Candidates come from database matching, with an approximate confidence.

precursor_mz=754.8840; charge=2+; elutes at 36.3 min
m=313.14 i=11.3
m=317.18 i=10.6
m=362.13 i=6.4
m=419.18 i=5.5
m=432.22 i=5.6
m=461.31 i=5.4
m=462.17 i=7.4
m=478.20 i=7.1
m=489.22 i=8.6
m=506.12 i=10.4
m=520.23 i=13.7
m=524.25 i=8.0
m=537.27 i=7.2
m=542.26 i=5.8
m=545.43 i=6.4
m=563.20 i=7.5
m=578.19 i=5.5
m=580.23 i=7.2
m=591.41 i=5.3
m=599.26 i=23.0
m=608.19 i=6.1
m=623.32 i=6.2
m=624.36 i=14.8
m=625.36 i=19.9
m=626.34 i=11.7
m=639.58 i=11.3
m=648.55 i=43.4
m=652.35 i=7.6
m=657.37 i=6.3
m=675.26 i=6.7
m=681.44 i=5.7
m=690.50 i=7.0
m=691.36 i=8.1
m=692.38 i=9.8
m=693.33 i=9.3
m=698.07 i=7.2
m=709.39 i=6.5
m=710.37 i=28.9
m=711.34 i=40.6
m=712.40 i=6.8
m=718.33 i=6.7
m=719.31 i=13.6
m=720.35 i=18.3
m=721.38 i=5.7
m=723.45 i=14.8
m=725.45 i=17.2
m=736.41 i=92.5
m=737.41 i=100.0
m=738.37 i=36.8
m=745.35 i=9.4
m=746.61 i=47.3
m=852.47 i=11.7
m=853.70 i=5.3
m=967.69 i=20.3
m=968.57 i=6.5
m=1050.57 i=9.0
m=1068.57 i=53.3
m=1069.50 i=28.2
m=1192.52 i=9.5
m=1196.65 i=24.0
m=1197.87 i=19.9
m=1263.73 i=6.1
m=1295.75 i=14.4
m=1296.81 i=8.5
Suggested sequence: NVVKTDEAYGDAVK
Probability correct: 99%
Mods: none; Monoisotopic mass: 1507.7518 Da; Cleavages seen: 12 of 13; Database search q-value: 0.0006; Observed mass: 1507.753 Da
Fragment matches:
b3 313.14
y3 317.18
y4 432.22
y5 489.22
b5-H2O 524.25
b5 542.26
y12-H2O(2+) or b6-H2O 639.58
y12(2+) 648.55
y6 652.35
b6 657.37
y13(2+) 698.07
y7 723.45
y8 852.47
y9 967.69
y9 13C 968.57
y10-H2O 1050.57
y10 1068.57
y10 13C 1069.50
b11 1192.52
y11 1196.65
b12 1263.73
y12 1295.75
y12 13C 1296.81

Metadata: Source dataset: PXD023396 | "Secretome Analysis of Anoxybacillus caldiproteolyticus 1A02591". Organism: Thermaerobacillus caldiproteolyticus. Experimental condition: strain: 1A02591; material: culture supernatant (secretome); medium: casein medium (0.3% casein, 0.2% yeast extract, artificial seawater, pH 7.5); time: 12 h growth at 55°C; extract: TCA/acetone precipitated proteins, trypsin digest; genome: JAEILW000000000. For digestion, trypsin was used. Instrument and fragmentation method: LTQ Orbitrap Elite, CID. MS2 resolution: low (0.5 m/z tolerance).